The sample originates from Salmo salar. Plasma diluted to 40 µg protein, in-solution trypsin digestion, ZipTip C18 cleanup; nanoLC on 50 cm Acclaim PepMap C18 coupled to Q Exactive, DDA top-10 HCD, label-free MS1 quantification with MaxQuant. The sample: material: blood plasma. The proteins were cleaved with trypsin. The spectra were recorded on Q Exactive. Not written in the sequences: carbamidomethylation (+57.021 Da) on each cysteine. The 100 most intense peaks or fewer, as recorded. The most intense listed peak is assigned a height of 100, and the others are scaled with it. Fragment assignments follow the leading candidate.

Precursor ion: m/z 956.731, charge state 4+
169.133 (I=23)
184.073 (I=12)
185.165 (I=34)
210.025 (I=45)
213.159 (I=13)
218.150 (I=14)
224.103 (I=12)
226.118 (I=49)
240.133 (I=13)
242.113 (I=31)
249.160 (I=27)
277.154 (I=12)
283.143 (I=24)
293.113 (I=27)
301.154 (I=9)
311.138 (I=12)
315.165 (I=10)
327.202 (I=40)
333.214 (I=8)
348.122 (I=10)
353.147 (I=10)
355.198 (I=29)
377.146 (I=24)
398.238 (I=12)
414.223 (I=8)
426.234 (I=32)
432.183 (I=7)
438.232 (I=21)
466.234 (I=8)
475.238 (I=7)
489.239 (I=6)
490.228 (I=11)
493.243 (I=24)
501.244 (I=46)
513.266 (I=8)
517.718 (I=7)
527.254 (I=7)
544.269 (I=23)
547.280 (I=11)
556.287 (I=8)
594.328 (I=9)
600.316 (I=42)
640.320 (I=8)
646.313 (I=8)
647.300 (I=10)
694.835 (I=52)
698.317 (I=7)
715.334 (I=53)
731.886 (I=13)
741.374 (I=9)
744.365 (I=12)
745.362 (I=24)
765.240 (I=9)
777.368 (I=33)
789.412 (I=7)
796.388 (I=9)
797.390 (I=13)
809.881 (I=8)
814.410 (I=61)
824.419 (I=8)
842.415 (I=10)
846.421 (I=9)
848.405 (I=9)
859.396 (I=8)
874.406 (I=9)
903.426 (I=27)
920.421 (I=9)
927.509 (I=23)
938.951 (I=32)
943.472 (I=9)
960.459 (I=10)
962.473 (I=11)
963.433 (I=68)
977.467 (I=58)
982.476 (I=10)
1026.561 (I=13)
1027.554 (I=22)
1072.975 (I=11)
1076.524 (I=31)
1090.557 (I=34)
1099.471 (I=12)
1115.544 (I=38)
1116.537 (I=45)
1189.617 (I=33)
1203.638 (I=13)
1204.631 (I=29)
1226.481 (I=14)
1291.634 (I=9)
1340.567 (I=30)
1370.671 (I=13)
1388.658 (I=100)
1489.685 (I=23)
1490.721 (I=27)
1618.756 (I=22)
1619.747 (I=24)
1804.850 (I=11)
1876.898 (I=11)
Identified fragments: 218.150 y2, 493.243 y5, 640.320 y6, 777.368 y7, 963.433 y9, 1076.524 y10, 646.313 y12 2+, 1388.658 y13, 694.835 y13 2+, 745.362 y14 2+, 1618.756 y15, 809.881 y15 2+, 1804.850 y17, 1115.544 y22 2+, 213.159 b2, 1026.561 b9, 1189.617 b10, 475.238 y5-H2O, 1370.671 y13-H2O, 185.165 a2, 224.103 internal PSG-H2O, 242.113 internal PSG, 355.198 internal PSGI, 426.234 internal PNTL, 490.228 internal FQVD, 501.244 internal PQFQ, 513.266 internal PSGIAS, 600.316 internal PQFQV, 1619.747 y15 iso1
Call: LVPQFQVDVYIYEPSGIASVETPNTLGEHFSGMAK [0.90]
Modified residues: none; Bonds covered: 15 of 34; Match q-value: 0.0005; Source protein: Inter-alpha-trypsin inhibitor heavy chain H2 (LOC106609267, A0A1S3SG78); Organism: Salmo salar; Precursor neutral mass: 3822.895 Da; Order not fixed by the main ion series: L1-V2, P3-V9, I11-E13, P14-A18, S19-V20, N24-T25, G27-E28, S31-M33, A34-K35